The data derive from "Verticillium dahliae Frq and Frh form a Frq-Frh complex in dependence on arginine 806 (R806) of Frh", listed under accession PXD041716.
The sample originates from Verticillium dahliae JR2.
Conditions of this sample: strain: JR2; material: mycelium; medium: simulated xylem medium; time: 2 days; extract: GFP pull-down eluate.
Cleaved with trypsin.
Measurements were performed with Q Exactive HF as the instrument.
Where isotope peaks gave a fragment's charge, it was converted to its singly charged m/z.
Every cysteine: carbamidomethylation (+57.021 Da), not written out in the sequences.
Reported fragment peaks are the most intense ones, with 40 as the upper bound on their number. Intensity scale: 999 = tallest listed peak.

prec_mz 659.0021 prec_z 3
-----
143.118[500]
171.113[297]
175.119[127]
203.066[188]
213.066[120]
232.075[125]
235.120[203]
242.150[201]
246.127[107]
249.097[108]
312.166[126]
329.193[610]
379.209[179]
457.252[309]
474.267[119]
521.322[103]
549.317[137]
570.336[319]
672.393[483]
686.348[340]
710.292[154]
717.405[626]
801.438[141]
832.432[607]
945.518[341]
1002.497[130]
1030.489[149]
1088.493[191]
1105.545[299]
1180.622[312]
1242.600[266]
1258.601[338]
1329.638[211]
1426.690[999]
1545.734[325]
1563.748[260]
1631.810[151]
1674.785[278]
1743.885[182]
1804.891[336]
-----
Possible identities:
* AVIQHPSHCLDFLQPGR - near certain
Elemental formula: C87H135N27O24S | Intensity explained: 77% | Backbone bonds with an ion: 13 of 16 | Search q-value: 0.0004 | Neutral mass: 1973.984 Da | Stretches of unproven order: A1-V2, I3-Q4, P15-G16
Fragment annotation:
m/z 175.119: y1
m/z 329.193: y3
m/z 457.252: y4
m/z 570.336: y5
m/z 717.405: y6
m/z 832.432: y7
m/z 945.518: y8
m/z 1105.545: y9
m/z 1242.600: y10
m/z 1329.638: y11
m/z 1426.690: y12
m/z 1563.748: y13
m/z 1804.891: y15
m/z 171.113: b2
m/z 549.317: b5
m/z 1030.489: b9
m/z 1258.601: b11
m/z 312.166: y3-NH3
m/z 1545.734: y13-H2O
m/z 1674.785: y14-NH3
m/z 143.118: a2
m/z 521.322: a5
m/z 1002.497: a9
m/z 235.120: int HP
m/z 242.150: int IQ
m/z 379.209: int IQH
m/z 710.292: int PSHCLD